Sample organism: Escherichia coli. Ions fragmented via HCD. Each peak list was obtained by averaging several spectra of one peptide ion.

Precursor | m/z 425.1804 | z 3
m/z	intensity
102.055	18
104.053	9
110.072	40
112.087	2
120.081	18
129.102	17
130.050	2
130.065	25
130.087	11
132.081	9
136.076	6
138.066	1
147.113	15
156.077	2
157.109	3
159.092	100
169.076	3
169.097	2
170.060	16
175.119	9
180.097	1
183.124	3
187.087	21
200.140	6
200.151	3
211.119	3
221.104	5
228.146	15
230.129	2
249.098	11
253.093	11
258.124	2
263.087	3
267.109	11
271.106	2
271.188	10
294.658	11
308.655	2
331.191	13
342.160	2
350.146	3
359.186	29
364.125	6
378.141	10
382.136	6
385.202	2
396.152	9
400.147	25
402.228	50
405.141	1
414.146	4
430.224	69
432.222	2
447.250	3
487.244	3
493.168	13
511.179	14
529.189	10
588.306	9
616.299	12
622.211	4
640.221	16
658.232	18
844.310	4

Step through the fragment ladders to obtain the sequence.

With m/z 425.1804 and charge 3+, the precursor has a neutral mass of 1272.519 Da.

y series, C-terminal end first, starting from the mass of water plus a proton (19.018):
y2 263.087: +244.069 = a gap that fits D + E, or M(+15.99) + P (order open)
y3 400.147: +137.060 = H
y4 529.189: +129.042 = E
y5 658.232: +129.043 = E
y6 844.310: +186.078 = W
From the final y ion to the whole peptide (MH+): 429.22 = a gap of unknown composition

The b-ion series, read from the N-terminus, with a start of 1.007 (one proton):
b2 228.146: +227.139 = a gap that fits A + R, or L/I + N, or Q + V (order open)
b3 359.186: +131.040 = M
b4 430.224: +71.038 = A
b5 616.299: +186.075 = W

Together the steps give [227.139]MAWEEH[244.069], with each open stretch written as its mass.

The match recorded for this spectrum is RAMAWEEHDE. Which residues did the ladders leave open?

227.139 Da is RA, whose residues add up to 227.138.
244.069 Da is DE, whose residues add up to 244.070.
Peptide mass: 1272.519 Da (calculated).

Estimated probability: 99%
Labelled peaks: 263.087 -> y2, 400.147 -> y3, 529.189 -> y4, 658.232 -> y5, 844.310 -> y6, 228.146 -> b2, 359.186 -> b3, 180.097 -> b3^2, 430.224 -> b4, 616.299 -> b5, 308.655 -> b5^2, 130.050 -> y1-H2O, 382.136 -> y3-H2O, 511.179 -> y4-H2O, 640.221 -> y5-H2O, 211.119 -> b2-NH3, 342.160 -> b3-NH3, 200.151 -> a2, 331.191 -> a3, 402.228 -> a4, 588.306 -> a5, 230.129 -> int AW-CO, 249.098 -> int EH-H2O, 253.093 -> int HD, 258.124 -> int AW, 267.109 -> int EH, 378.141 -> int EEH-H2O, 396.152 -> int EEH, 102.055 -> imm(E), 104.053 -> imm(M), 110.072 -> imm(H), 112.087 -> imm(R-NH3), 159.092 -> imm(W)